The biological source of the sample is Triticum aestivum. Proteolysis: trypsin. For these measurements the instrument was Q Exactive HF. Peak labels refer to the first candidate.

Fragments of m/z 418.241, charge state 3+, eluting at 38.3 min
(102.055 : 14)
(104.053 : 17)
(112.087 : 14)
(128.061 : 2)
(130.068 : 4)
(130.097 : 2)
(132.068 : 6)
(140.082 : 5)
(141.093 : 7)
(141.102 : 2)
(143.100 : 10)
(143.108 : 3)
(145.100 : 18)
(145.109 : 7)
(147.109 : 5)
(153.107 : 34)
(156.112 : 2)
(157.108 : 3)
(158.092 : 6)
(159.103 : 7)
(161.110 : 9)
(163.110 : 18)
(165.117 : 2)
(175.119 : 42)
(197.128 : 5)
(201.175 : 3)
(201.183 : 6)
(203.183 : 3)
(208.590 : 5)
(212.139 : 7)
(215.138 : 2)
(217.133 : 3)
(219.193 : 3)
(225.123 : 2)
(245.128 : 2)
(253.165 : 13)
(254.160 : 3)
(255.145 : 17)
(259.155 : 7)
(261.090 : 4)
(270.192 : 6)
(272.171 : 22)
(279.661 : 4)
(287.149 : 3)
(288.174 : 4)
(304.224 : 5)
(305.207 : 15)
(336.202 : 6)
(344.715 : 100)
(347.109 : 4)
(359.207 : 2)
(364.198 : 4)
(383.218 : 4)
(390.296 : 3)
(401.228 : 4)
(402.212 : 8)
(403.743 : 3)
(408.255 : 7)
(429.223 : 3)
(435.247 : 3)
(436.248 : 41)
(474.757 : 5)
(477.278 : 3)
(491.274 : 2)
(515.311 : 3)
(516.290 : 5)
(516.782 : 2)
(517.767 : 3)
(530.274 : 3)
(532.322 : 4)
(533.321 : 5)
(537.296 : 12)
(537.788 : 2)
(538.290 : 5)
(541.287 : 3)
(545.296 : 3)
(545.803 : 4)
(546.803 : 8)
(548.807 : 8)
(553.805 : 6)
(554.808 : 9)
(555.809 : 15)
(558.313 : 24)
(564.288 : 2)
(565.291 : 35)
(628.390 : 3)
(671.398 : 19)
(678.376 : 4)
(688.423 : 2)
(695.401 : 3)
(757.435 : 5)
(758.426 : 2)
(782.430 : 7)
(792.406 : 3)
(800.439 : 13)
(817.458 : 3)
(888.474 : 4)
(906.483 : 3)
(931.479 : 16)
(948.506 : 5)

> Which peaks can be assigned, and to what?
175.119 y(1) +R, 272.171 y(2) +P, 288.174 y(4)^2 +RF, 688.423 y(5) +L, 344.715 y(5)^2, 817.458 y(6) +E, 436.248 b(1) +(+304.21)-M, 565.291 b(2) +E, 678.376 b(3) +L, 491.274 b(5)^2 +RF, 157.108 y(1)-H2O, 158.092 y(1)-NH3, 254.160 y(2)-H2O, 255.145 y(2)-NH3, 401.228 y(3)-H2O, 402.212 y(3)-NH3, 558.313 y(4)-NH3, 279.661 y(4)-NH3^2, 671.398 y(5)-NH3, 336.202 y(5)-NH3^2, 800.439 y(6)-NH3, 408.255 a(1), 537.296 a(2), 217.133 FP-CO internal, 245.128 FP internal, 270.192 LR internal, 102.055 imm(E), 104.053 imm(M), 112.087 imm(R-NH3)

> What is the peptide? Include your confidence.
1. (+304.21)-MELRFPR (very strong, 98%)

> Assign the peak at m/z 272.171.
m/z 272.171 is labelled y(2), which refers to the last 2 residues (PR), charge 1+.

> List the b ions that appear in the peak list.
b1, b2, b3 and b5.